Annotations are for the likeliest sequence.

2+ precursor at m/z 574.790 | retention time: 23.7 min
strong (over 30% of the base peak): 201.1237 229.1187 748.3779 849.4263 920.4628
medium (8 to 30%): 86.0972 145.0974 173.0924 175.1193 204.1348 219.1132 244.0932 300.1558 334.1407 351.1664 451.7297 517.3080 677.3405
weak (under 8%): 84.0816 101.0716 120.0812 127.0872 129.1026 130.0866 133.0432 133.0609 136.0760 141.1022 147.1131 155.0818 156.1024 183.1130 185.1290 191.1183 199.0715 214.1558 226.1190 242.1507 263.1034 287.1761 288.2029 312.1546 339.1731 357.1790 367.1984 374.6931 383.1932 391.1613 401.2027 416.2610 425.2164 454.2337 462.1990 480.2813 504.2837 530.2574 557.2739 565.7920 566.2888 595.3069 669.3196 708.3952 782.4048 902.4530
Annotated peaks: imm L/I (86.10) | imm Q (101.07) | imm C(cam) (133.04) | internal-AT-28 (145.10) | internal-AT-18 (155.08) | internal-AT (173.09) | y1 (175.12) | internal-IA (185.13) | a2 (201.12) | internal-QL-28 (214.16) | b2 (229.12) | internal-QL (242.15) | y2 (288.20) | b3 (300.16) | y5^2 (339.17) | y6^2 (374.69) | b4-18 (383.19) | b4 (401.20) | y3 (416.26) | y7^2 (425.22) | y8-18^2 (451.73) | b5-18 (454.23) | y4 (517.31) | y5 (677.34) | y6 (748.38) | y7 (849.43) | y8-18 (902.45) | y8 (920.46)
Top hit: DIATAC(cam)TQLR
Match confidence: 0.99
Share of listed intensity explained: 72% | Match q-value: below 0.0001 | Protein: Phospho-2-dehydro-3-deoxyheptonate aldolase (GPY51_01940, A0A6L9JFW6) | Position in protein: 244-253 | Taxon: Photorhabdus laumondii | Measured neutral mass: 1147.565 Da

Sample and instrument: Source species: Photorhabdus laumondii. The digest was prepared with trypsin. Instrument of acquisition: Q Exactive.